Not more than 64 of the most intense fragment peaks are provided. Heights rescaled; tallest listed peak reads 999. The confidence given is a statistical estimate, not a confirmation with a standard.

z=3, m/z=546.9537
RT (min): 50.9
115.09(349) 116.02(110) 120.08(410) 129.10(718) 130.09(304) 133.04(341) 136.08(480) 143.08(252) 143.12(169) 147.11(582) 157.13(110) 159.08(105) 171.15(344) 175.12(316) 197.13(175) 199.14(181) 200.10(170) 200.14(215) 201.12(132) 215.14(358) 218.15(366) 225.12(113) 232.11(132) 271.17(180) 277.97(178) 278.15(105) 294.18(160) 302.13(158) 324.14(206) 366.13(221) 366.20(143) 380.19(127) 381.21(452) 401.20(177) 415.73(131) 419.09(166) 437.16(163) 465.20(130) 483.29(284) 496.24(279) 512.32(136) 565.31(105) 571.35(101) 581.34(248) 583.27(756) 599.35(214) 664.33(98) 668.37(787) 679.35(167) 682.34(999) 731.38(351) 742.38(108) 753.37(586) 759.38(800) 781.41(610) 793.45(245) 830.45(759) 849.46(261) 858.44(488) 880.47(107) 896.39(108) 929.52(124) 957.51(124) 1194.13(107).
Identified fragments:
| m/z | ion |
|---|---|
| 147.11 | y1 +K |
| 218.15 | y2 +A |
| 381.21 | y3 +Y |
| 496.24 | y4 +D |
| 583.27 | y5 +S |
| 682.34 | y6 +V |
| 781.41 | y7 +V |
| 880.47 | y8 +V |
| 512.32 | b4 |
| 599.35 | b5 +S |
| 759.38 | b6 +C[+57.0215] |
| 380.19 | b6++ |
| 858.44 | b7 +V |
| 957.51 | b8 +V |
| 129.10 | y1-H2O |
| 130.09 | y1-NH3 |
| 200.14 | y2-H2O |
| 201.12 | y2-NH3 |
| 664.33 | y6-H2O |
| 581.34 | b5-H2O |
| 571.35 | a5 |
| 830.45 | a7 |
| 929.52 | a8 |
| 171.15 | int. VV-CO |
| 199.14 | int. VV |
| 302.13 | int. VSD |
| 366.13 | int. SDY |
| 401.20 | int. VVSD |
| 465.20 | int. VSDY |
| 133.04 | imm(C(cam)) |
| 136.08 | imm(Y) |
ID: LRELSC[+57.0215]VVVSDYAK 0.99
Modified residues: carbamidomethylation on C6 | Theoretical neutral mass: 1637.8447 Da | Precursor mass error: -3.3 ppm | Matched intensity: 60% | Source protein: D-beta-D-heptose 7-phosphate kinase, domain I of bifunctional protein HldE (rfaEa, A0A0K2GFG7)

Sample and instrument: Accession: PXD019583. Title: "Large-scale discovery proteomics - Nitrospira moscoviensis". The origin of the sample is Nitrospira moscoviensis. Soluble proteins: bead/sonication lysis, TCA precipitation, urea, DTT/IAM, trypsin, high pH RP fractionation (8 fractions). Membranes: French press, ultracentrifugation, DDM solubilisation, LysC/trypsin/chymotrypsin digests, Oasis HLB. Nano-LC DDA on Q Exactive Plus, duplicate injections. Digestion: trypsin.